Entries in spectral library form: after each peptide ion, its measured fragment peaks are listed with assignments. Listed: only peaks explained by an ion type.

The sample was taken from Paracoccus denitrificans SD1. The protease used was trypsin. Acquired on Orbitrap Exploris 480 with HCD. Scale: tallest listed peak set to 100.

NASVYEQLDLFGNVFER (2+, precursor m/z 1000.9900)
255.11  100 "b(3)-H2O", 1096.54  82 "y(9)", 1629.79  79 "y(13)", 721.36  69 "y(6)", 354.18  64 "b(4)-H2O",
868.43  63 "y(7)", 186.09  60 "b(2)", 1466.73  56 "y(12)", 1209.63  53 "y(10)", 981.52  51 "y(8)",
1337.68  50 "y(11)", 451.23  29 "y(3)", 175.12  26 "y(1)", 158.09  23 "a(2)", 273.12  21 "b(3)",
372.19  16 "b(4)", 293.11  15 "int(YE)", 1729.86  14 "y(14) M+1", 421.17  13 "int(YEQ)", 1320.66  12 "y(11)-NH3",
1728.86  11 "y(14)", 304.16  10 "y(2)", 550.30  10 "y(4)", 1612.77  9 "y(13)-NH3", 664.34  8 "y(5)",
1449.70  8 "y(12)-NH3", 535.25  7 "b(5)", 646.28  7 "b(6)-H2O", 1448.73  7 "y(12)-H2O", 905.44  6 "b(8)",
159.11  6 "int(SV-CO)", 169.06  6 "b(2)-NH3", 245.13  6 "a(3)", 792.35  5 "b(7)", 518.23  5 "b(5)-NH3",
187.11  5 "int(SV)", 357.18  5 "int(QLD)", 258.11  4 "int(EQ)", 775.33  4 "b(7)-NH3", 660.34  4 "y(11)-H2O^2",
1020.47  4 "b(9)", 1319.67  4 "y(11)-H2O", 490.23  4 "int(NVFE)", 517.25  4 "b(5)-H2O"
Confidence: 99%

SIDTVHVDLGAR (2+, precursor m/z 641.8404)
767.42  100 "y(7)", 173.13  91 "a(2)", 110.07  71 "imm(H)", 384.21  53 "y(7)^2", 416.26  50 "y(4)",
630.36  42 "y(6)", 1082.56  39 "y(10)", 541.78  38 "y(10)^2", 201.12  37 "b(2)", 531.29  33 "y(5)",
399.19  32 "b(4)-H2O", 316.15  29 "b(3)", 175.12  26 "y(1)", 417.20  26 "b(4)", 866.49  25 "y(8)",
171.11  15 "int(LG)", 967.53  13 "y(9)", 217.08  12 "int(DT)", 433.75  11 "y(8)^2", 237.13  10 "int(VH)",
653.33  7 "b(6)", 498.25  6 "b(5)-H2O", 303.18  6 "y(3)", 632.84  6 "prec-H2O^2", 352.16  5 "int(HVD)",
199.07  5 "int(DT-H2O)", 143.12  5 "int(LG-CO)", 633.33  5 "prec-NH3^2", 229.12  4 "int(ID)"
Confidence: 99%

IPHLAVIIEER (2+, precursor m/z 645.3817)
540.31  100 "y(9)^2", 829.48  92 "y(7)", 588.84  58 "y(10)^2", 942.56  56 "y(8)", 235.12  39 "int(PH)",
110.07  37 "imm(H)", 251.15  36 "int(HL)", 1079.62  32 "y(9)", 348.20  26 "b(3)", 223.16  24 "int(HL-CO)",
758.44  24 "y(6)", 659.37  17 "y(5)", 304.16  16 "y(2)", 175.12  13 "y(1)", 183.15  11 "a(2)",
636.38  10 "prec-H2O^2", 546.29  9 "y(4)", 461.29  8 "b(4)", 211.14  7 "b(2)", 330.19  6 "y(5)^2",
518.31  6 "int(PHLAV)", 419.24  5 "int(PHLA)", 1176.68  5 "y(10)", 322.19  5 "int(HLA)", 631.39  5 "b(6)",
531.31  5 "y(9)-H2O^2", 421.26  4 "int(HLAV)", 433.29  4 "a(4)", 207.12  4 "int(PH-CO)", 579.83  4 "y(10)-H2O^2",
102.06  4 "imm(E)", 433.20  4 "y(3)", 532.32  3 "b(5)", 171.11  3 "int(AV)", 744.48  3 "b(7)"
Confidence: 99%

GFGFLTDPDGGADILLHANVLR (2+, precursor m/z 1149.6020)
1560.85  100 "y(15)", 709.41  33 "y(6)", 780.93  31 "y(15)^2", 1348.77  24 "y(13)", 1776.92  21 "y(17)",
381.19  20 "a(4)", 572.35  19 "y(5)", 262.12  17 "b(3)", 822.50  17 "y(7)", 494.28  17 "a(5)",
1675.88  17 "y(16)", 935.58  15 "y(8)", 409.19  15 "b(4)", 1048.67  15 "y(9)", 175.12  14 "y(1)",
738.35  11 "b(7)", 720.33  10 "b(7)-H2O", 205.10  10 "b(2)", 522.27  8 "b(5)", 1163.70  8 "y(10)",
674.89  8 "y(13)^2", 838.94  7 "y(16)^2 M+1", 177.10  7 "a(2)", 501.31  7 "y(4)", 1463.79  7 "y(14)",
1140.59  6 "prec-H2O^2", 888.96  6 "y(17)^2", 838.43  6 "y(16)^2", 605.31  6 "b(6)-H2O", 1234.72  5 "y(11)",
513.19  5 "int(PDGGAD)", 1291.74  5 "y(12)", 1726.85  5 "b(17)", 1047.55  5 "y(20)^2", 1890.01  5 "y(18)",
288.20  4 "y(2)", 1543.81  4 "y(15)-NH3", 623.32  4 "b(6)", 945.50  4 "y(18)^2", 318.18  4 "int(GFL)",
595.32  4 "a(6)", 1542.83  2 "y(15)-H2O", 387.27  2 "y(3)", 950.43  2 "b(9)"
Confidence: 99%

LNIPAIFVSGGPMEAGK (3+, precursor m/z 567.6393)
120.08  100 "imm(F)", 833.38  88 "y(9)", 228.13  52 "b(2)", 746.35  45 "y(8)", 282.18  31 "int(IPA)",
169.10  31 "int(PA)", 622.39  30 "b(6)", 769.46  28 "b(7)", 689.33  21 "y(7)", 233.17  20 "int(IF-CO)",
632.31  19 "y(6)", 509.31  18 "b(5)", 932.45  18 "y(10)", 275.17  16 "y(3)", 429.25  14 "int(PAIF)",
341.22  14 "b(3)", 261.16  14 "int(IF)", 316.66  13 "y(6)^2", 404.21  12 "y(4)", 141.10  10 "int(PA-CO)",
211.11  9 "b(2)-NH3", 1079.52  8 "y(11)", 129.10  7 "y(1)-H2O", 396.22  7 "int(NIPA)", 332.20  5 "int(AIF)",
492.28  4 "b(5)-NH3", 752.44  4 "b(7)-NH3", 815.37  4 "y(9)-H2O", 187.11  4 "y(2)-NH3", 147.11  4 "y(1)",
594.40  4 "a(6)", 345.17  4 "y(7)^2", 605.36  3 "b(6)-NH3", 528.32  3 "int(PAIFV)", 395.27  3 "int(IPAI)",
200.14  3 "a(2)", 145.06  3 "int(SG)", 204.13  3 "y(2)"
Confidence: 99%